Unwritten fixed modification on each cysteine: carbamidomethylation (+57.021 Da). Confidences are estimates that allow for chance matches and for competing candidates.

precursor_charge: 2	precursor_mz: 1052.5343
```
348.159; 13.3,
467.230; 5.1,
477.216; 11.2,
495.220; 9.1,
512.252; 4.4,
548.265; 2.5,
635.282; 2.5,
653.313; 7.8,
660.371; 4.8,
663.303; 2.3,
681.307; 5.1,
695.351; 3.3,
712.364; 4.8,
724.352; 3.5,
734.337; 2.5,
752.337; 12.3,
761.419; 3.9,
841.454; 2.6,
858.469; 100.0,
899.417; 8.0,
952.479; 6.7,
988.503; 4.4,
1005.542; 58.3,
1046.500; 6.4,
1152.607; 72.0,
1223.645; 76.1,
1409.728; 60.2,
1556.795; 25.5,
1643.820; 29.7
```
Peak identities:
* 660.37 = y7
* 761.42 = y8 +T
* 858.47 = y9 +P
* 1005.54 = y10 +F
* 1152.61 = y11 +F
* 1223.65 = y12 +A
* 1409.73 = y13 +W
* 1556.80 = y14 +F
* 1643.82 = y15 +S
* 952.48 = y17 2+ +PY
* 695.35 = b6
* 841.45 = y9-NH3
* 988.50 = y10-NH3
* 348.16 = int(PYS)
* 681.31 = int(PYSFW)
What it could be:
1) SIPYSFWAFFPTGNLTGAK (99%)
PTMs: none
Chemical formula: C103H142N22O26
Calculated mass: 2103.0466 Da
Explained intensity: 85%
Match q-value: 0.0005
Observed mass: 2103.054 Da

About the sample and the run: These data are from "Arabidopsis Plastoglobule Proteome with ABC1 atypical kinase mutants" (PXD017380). This one is from Arabidopsis thaliana. Sample details: strain: Col-0; time: 2.5 weeks growth; medium: soil, 16 hour photoperiod. Enzymatic digestion was performed using trypsin. The mass spectrometer was Q Exactive.